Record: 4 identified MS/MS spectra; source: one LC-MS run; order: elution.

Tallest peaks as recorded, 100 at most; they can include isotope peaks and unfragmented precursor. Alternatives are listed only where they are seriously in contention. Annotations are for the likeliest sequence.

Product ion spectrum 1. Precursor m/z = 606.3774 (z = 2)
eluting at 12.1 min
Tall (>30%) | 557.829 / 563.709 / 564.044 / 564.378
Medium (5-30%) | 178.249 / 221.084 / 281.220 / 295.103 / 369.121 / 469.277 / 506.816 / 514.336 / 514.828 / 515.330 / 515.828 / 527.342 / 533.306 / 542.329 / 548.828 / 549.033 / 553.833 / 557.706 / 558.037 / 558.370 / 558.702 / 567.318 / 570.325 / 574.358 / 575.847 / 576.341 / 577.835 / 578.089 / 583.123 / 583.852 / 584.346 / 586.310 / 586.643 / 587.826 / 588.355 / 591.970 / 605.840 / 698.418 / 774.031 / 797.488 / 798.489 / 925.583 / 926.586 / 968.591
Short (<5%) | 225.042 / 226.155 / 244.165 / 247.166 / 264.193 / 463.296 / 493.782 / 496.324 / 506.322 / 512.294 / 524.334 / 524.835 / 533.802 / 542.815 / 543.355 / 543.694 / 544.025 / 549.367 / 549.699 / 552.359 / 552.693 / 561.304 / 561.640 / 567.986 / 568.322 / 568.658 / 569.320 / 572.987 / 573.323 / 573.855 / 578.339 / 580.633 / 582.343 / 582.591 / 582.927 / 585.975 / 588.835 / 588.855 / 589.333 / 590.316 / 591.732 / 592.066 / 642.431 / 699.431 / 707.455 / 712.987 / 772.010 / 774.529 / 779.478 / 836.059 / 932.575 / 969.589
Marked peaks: [(244.165, "y2"), (469.277, "y4"), (570.325, "y5"), (698.418, "y6"), (797.488, "y7"), (925.583, "y8"), (463.296, "y8(2+)"), (527.342, "y9(2+)"), (514.336, "b5"), (642.431, "b6"), (968.591, "b9"), (226.155, "y2-H2O"), (779.478, "y7-H2O"), (496.324, "b5-H2O"), (798.489, "y7 13C"), (926.586, "y8 13C"), (969.589, "b9 13C")]
Matches:
* SAKKVKTPQPK (90%)
Modifications: none

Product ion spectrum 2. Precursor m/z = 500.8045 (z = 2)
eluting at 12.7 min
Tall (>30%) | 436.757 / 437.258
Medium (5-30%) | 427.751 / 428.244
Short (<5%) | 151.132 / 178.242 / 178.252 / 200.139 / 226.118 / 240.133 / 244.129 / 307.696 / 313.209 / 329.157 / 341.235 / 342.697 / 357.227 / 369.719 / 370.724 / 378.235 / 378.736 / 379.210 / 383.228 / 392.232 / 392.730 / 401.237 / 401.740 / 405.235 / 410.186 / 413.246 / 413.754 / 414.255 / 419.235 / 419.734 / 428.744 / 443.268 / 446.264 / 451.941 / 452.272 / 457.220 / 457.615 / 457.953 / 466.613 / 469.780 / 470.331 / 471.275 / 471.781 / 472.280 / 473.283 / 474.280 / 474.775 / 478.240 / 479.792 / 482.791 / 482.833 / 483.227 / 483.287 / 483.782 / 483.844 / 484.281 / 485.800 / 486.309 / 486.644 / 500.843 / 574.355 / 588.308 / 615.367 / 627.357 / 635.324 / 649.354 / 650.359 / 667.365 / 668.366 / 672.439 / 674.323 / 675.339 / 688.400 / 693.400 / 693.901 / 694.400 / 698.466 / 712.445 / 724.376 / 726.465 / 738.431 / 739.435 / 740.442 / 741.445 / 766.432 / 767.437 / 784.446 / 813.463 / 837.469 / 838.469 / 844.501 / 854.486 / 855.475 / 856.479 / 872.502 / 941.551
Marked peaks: [(574.355, "y6"), (688.400, "y7"), (844.501, "y8"), (313.209, "b2"), (342.697, "b6(2+)"), (392.232, "b7(2+)"), (854.486, "b8"), (427.751, "b8(2+)"), (200.139, "y2-H2O"), (667.365, "b6-NH3"), (766.432, "b7-NH3"), (383.228, "b7-H2O(2+)"), (837.469, "b8-NH3"), (419.235, "b8-NH3(2+)"), (392.730, "b7(2+) 13C"), (419.734, "b8-NH3(2+) 13C"), (668.366, "b6-NH3 13C"), (767.437, "b7-NH3 13C"), (838.469, "b8-NH3 13C")]
Matches:
* RRNLGSVAK (90%)
Modifications: none

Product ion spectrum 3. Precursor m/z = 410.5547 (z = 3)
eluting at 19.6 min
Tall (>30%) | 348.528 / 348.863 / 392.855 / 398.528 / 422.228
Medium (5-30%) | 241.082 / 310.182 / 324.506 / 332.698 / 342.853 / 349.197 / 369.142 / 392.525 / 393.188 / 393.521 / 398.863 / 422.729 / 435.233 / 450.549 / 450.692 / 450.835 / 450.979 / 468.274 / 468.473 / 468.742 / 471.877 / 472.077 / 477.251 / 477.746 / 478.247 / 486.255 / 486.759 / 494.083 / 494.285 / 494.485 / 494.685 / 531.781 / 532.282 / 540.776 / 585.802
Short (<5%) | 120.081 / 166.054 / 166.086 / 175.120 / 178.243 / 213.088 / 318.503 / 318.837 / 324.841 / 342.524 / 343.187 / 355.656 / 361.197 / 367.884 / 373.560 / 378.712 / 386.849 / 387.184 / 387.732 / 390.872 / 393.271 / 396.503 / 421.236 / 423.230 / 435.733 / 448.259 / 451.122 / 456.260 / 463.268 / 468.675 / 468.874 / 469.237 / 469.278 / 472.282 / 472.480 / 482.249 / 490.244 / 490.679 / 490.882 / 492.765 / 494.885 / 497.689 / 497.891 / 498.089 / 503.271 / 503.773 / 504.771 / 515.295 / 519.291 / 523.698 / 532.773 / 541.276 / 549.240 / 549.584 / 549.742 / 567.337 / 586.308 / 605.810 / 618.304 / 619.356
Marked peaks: [(361.197, "y2"), (490.244, "y3"), (618.304, "y4"), (435.233, "b7(2+)"), (343.187, "y2-H2O"), (482.249, "b4-NH3"), (504.771, "b8-NH3(2+)"), (435.733, "b7(2+) 13C")]
Matches:
* RERGLQERW (90%)
Modifications: none

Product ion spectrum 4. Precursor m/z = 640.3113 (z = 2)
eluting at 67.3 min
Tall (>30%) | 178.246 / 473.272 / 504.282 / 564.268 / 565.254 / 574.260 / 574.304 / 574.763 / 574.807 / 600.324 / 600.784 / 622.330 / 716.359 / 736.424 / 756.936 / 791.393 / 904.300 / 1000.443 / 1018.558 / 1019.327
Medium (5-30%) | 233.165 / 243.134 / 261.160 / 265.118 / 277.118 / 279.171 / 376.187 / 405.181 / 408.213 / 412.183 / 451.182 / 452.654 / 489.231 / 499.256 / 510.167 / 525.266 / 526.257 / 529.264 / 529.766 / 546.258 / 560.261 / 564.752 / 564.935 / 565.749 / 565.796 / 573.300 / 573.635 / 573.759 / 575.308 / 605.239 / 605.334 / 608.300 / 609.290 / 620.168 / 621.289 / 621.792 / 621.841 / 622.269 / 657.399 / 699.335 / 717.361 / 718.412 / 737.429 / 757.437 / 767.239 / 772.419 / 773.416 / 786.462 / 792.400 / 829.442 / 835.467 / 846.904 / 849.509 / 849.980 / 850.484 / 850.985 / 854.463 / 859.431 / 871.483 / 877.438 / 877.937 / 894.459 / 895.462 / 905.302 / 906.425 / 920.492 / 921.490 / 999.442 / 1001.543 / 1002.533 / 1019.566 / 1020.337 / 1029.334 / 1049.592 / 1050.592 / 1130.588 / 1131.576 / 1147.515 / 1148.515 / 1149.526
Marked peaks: [(489.231, "y4"), (716.359, "y7"), (829.442, "y8"), (265.118, "b2"), (451.182, "b4"), (564.268, "b5"), (621.289, "b6"), (791.393, "b8"), (906.425, "b9"), (1148.515, "b11"), (243.134, "y2-NH3"), (699.335, "y7-NH3"), (546.258, "b5-H2O"), (717.361, "y7 13C"), (792.400, "b8 13C"), (1149.526, "b11 13C")]
Matches:
* TYADIGGLDNQI (99%)
Modifications: none

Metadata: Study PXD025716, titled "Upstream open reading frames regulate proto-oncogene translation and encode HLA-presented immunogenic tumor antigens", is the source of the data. Material from Homo sapiens was analysed. HLA class I immunoaffinity purification with pan-HLA antibody W6/32 from CD34-enriched progenitor cells; peptides separated on 25 cm PepMap nano-LC column, 90 min gradient, Orbitrap Fusion Lumos, data-dependent top-speed CID, m/z 400–650. Experimental condition: material: CD34-enriched hematopoietic progenitor cells from mobilized blood; clinical group: benign (no hematological malignancy); extract: HLA class I peptides (W6/32 immunoaffinity); method: nano-LC-MS/MS, Orbitrap Fusion Lumos, CID, positive. The peptides went into the measurement without being digested by a protease. Method used for fragmentation: CID.